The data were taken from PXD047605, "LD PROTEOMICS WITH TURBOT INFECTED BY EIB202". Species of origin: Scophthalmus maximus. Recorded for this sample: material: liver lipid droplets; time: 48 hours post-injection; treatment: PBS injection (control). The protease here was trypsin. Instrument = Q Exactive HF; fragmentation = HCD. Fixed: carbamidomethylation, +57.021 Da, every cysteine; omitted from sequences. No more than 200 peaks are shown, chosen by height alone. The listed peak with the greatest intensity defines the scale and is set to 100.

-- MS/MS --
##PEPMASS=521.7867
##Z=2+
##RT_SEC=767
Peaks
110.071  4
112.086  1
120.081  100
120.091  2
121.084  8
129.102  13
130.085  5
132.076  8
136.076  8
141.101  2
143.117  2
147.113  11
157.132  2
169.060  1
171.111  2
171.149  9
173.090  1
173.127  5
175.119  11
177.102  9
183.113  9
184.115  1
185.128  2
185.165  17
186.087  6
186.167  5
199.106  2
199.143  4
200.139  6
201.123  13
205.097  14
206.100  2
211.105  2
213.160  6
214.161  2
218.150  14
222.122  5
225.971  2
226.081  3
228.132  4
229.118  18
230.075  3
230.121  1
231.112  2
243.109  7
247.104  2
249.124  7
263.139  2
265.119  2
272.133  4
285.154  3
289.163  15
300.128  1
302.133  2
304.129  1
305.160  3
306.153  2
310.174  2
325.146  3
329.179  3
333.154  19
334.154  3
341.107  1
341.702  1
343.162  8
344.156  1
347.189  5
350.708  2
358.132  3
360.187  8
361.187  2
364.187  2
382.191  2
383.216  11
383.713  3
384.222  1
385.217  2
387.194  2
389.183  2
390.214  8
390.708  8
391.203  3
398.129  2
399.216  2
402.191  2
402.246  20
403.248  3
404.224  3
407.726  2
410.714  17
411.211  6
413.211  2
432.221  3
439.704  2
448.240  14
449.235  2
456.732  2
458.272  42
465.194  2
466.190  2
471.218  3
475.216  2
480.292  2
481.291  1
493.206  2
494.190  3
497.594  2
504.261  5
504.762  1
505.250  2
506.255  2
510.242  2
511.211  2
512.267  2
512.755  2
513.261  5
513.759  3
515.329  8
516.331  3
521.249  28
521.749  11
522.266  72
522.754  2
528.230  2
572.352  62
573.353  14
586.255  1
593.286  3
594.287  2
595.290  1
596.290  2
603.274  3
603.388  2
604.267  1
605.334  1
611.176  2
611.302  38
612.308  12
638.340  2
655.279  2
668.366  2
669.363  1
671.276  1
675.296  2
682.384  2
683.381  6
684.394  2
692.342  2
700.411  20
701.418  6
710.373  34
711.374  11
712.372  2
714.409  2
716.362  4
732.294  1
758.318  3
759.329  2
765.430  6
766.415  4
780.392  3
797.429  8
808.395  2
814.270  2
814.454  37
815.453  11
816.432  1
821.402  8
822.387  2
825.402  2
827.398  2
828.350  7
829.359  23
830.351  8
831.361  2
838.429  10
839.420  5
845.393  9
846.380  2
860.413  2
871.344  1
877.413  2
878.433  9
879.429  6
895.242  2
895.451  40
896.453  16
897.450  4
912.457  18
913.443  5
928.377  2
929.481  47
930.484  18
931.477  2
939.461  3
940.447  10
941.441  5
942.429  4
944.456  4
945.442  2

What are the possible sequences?
1) IDNQGLINR: near certain

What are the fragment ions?
572.352 -> y5, 929.481 -> y8, 814.454 -> y7, 402.246 -> y3, 700.411 -> y6, 912.457 -> y8-NH3, 229.118 -> b2, 930.484 -> y8 M+1, 289.163 -> y2, 573.353 -> y5 M+1, 201.123 -> a2, 815.453 -> y7 M+1, 175.119 -> y1, 797.429 -> y7-NH3, 343.162 -> b3, 515.329 -> y4, 701.418 -> y6 M+1, 683.381 -> y6-NH3, 272.133 -> y2-NH3, 471.218 -> b4, 403.248 -> y3 M+1, 516.331 -> y4 M+1, 456.732 -> y8-NH3++, 211.105 -> b2-H2O, 407.726 -> y7++, 385.217 -> y3-NH3, 399.216 -> y7-NH3++, 350.708 -> y6++, 511.211 -> b5-NH3, 413.211 -> internal NQGL, 230.121 -> b2 M+1, 112.086 -> Imm-R-NH3, 300.128 -> internal NQG
Probably co-isolated: FGQVYTEAK, 2+, precursor 521.76. Ions: 147.113 -> y1, 205.097 -> b2, 218.150 -> y2, 333.154 -> b3, 448.240 -> y4, 595.290 -> b5, 611.302 -> y5, 710.373 -> y6, 838.429 -> y7, 895.451 -> y8